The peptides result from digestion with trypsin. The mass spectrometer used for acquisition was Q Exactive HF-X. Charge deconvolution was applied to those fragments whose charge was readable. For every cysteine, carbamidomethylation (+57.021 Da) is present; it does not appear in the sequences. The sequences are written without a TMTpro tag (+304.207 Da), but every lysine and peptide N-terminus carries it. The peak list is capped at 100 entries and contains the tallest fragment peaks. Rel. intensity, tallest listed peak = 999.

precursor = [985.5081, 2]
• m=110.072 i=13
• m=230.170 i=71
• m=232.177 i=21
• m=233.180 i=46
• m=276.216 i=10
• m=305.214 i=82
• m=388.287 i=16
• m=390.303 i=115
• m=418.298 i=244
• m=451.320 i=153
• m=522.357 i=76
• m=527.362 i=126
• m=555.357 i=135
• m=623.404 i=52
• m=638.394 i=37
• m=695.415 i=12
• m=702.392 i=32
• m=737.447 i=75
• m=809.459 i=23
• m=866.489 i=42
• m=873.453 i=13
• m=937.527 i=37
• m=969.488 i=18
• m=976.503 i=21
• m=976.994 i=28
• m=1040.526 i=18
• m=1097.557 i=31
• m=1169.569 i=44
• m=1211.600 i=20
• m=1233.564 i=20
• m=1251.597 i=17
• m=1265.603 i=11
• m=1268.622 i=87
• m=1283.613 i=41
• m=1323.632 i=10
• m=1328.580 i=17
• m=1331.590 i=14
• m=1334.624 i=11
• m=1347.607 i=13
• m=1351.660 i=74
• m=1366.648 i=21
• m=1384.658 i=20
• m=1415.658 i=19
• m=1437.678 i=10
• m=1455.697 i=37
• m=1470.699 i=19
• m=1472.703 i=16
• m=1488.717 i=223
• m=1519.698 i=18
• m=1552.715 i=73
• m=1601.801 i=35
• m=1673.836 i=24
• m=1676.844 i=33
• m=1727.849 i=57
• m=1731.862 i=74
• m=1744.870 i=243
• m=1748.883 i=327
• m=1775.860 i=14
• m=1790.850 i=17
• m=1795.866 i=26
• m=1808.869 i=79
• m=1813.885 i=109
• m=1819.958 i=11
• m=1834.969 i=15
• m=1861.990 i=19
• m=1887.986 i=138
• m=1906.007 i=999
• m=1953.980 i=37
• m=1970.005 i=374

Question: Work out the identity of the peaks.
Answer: 451.320 [y1 +K], 522.357 [y2 +A], 623.404 [y3 +T], 737.447 [y4 +N], 866.489 [y5 +E], 937.527 [y6 +A], 1097.557 [y7 +C], 1211.600 [y8 +N], 1268.622 [y9 +G], 1415.658 [y10 +M[Oxidation]], 1552.715 [y11 +H], 418.298 [b1 +I], 555.357 [b2 +H], 702.392 [b3 +M[Oxidation]], 873.453 [b5 +GN], 1233.564 [b8 +CAE], 1347.607 [b9 +N], 1519.698 [b11 +TA], 1251.597 [y9-NH3], 1351.660 [y10-CH4SO], 1488.717 [y11-CH4SO], 638.394 [b3-CH4SO], 695.415 [b4-CH4SO], 809.459 [b5-CH4SO], 969.488 [b6-CH4SO], 1040.526 [b7-CH4SO], 1169.569 [b8-CH4SO], 1283.613 [b9-CH4SO], 1384.658 [b10-CH4SO], 1455.697 [b11-CH4SO], 390.303 [a1], 527.362 [a2], 976.503 [precursor-H2O 2+], 976.994 [precursor-NH3 2+], 1970.005 [precursor], 110.072 [immonium H], 305.214 [cleaved tag]

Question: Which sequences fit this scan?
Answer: IHM[Oxidation]GNCAENTAK
Chance of being right: 0.99

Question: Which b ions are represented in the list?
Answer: b1, b2, b3, b5, b8, b9 and b11.

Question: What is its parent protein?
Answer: acetyl-CoA C-acetyltransferase (ACAT1, A0A9F2R6Q9), residues 179 to 190.